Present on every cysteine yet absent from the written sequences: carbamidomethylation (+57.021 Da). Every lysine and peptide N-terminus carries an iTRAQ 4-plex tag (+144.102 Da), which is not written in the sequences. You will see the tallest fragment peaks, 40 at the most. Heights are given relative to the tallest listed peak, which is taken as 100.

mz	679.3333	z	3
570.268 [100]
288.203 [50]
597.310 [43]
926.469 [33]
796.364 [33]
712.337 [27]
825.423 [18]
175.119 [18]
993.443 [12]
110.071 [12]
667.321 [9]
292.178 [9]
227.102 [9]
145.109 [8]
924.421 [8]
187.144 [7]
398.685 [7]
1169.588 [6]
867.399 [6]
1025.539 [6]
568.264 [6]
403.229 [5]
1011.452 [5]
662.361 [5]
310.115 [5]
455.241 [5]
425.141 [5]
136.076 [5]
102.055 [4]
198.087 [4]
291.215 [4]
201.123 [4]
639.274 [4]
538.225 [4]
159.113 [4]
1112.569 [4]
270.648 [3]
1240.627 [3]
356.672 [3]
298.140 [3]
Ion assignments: {"y_1 +R": 175.119, "y_2 +L": 288.203, "y_3 +D": 403.229, "y_4^2 +H": 270.648, "y_5 +G": 597.310, "y_6 +D": 712.337, "y_6^2": 356.672, "y_7 +L": 825.423, "y_8 +T": 926.469, "y_9 +V": 1025.539, "y_10 +S": 1112.569, "y_11 +G": 1169.588, "y_12 +A": 1240.627, "b_1 +F": 292.178, "b_2 +Y": 455.241, "b_3 +D": 570.268, "b_4 +P": 667.321, "b_5 +E": 796.364, "b_6 +A": 867.399, "b_7 +G": 924.421, "b_8 +S": 1011.452, "b_8-H2O": 993.443, "VT internal": 201.123, "PE internal": 227.102, "PEA internal": 298.140, "DGH internal": 310.115, "DGHD internal": 425.141, "immonium E": 102.055, "immonium H": 110.071, "immonium Y": 136.076, "tag ion": 145.109}
Candidate: FYDPEAGSVTLDGHDLR - almost certain
PTMs: only the fixed ones | Monoisotopic mass: 2034.9769 Da | Error: +0.6 ppm | Share of listed intensity explained: 91% | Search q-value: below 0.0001 | Measured neutral mass: 2034.978 Da | Order taken from the database: none

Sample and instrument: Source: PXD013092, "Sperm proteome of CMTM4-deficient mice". The sample was sourced from Mus musculus. Sample details: material: sperm; itraq mix: Cmtm4 knockout and wild type. Enzyme used for proteolysis: trypsin. The experiment used Q Exactive as its mass spectrometer.